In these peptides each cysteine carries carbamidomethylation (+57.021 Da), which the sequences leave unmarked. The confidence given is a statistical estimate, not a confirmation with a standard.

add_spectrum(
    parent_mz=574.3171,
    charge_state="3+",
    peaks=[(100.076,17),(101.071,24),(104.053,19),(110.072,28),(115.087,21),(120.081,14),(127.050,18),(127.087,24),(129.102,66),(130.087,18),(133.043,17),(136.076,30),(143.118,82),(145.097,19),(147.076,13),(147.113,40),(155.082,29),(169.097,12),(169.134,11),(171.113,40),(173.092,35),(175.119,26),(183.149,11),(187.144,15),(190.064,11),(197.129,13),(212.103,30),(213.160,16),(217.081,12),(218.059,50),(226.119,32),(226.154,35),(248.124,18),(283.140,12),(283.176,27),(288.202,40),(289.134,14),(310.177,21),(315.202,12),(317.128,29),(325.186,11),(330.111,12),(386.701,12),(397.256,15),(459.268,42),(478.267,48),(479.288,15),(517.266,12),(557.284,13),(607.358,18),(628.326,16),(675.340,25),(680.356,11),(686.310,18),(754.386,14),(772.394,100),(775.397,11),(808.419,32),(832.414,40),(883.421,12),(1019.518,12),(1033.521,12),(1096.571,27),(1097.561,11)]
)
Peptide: ATGIGPKPVQPTDLNGR (prob. 90%)
Calculated monoisotopic mass: 1719.9268 Da | Precursor error: +1.6 ppm | Explained intensity: 29% | Backbone bonds with an ion: 6 of 16 | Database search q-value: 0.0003 | From protein: Short-chain dehydrogenase (NCU01107, Q1K873) | Precursor neutral mass: 1719.929 Da
Peak assignments: 101.071 is imm. Q, 145.097 is a2, 155.082 is b2-H2O, 173.092 is b2, 175.119 is y1, 212.103 is b3-H2O, 283.176 is GPK internal, 325.186 is b4-H2O, 386.701 is y7++, 459.268 is y4, 607.358 is b7-H2O, 675.340 is y6, 754.386 is y7-H2O, 772.394 is y7, 883.421 is y8-NH3, 1096.571 is y10

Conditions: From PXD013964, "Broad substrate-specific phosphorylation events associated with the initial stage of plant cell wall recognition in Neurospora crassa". The sample originates from Neurospora crassa. The sample: strain: FGSC 2489; genotype: wild type; medium: Vogel's salts, pre-grown on 2% sucrose; treatment: glucomannodextrins; dose: 2 mM; time: 2 minute. The sample was digested using trypsin. Instrument for these spectra: Q Exactive.